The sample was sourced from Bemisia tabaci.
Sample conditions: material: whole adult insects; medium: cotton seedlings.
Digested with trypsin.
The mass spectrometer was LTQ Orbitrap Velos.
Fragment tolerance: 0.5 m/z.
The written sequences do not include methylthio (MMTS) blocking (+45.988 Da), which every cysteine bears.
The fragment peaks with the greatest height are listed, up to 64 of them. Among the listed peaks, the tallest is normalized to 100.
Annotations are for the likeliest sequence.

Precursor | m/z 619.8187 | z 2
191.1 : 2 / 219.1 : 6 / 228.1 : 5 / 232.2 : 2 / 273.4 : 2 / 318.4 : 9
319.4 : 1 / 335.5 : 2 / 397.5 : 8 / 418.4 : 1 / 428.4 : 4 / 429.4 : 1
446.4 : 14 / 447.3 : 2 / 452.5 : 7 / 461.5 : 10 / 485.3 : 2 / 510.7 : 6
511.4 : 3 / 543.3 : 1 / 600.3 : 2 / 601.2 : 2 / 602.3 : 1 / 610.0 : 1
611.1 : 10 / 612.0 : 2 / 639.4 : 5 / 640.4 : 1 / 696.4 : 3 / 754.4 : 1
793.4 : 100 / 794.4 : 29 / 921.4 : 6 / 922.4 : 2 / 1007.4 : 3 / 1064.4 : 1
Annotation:
793.4,y9
446.4,b4
611.1,precursor-H2O²⁺
461.5,y10²⁺
318.4,b3
397.5,y9²⁺
510.7,y11²⁺
219.1,b2
921.4,y10
639.4,y7
1007.4,b11
696.4,y8
600.3,b6
191.1,a2
922.4,y10+i
232.2,y2
485.3,y5
447.3,b4+i
754.4,b8
640.4,y7+i
Shortlist:
#1 SMVQPGPGGPVGR: very high, 99%
Mods: none
Explained intensity: 76%
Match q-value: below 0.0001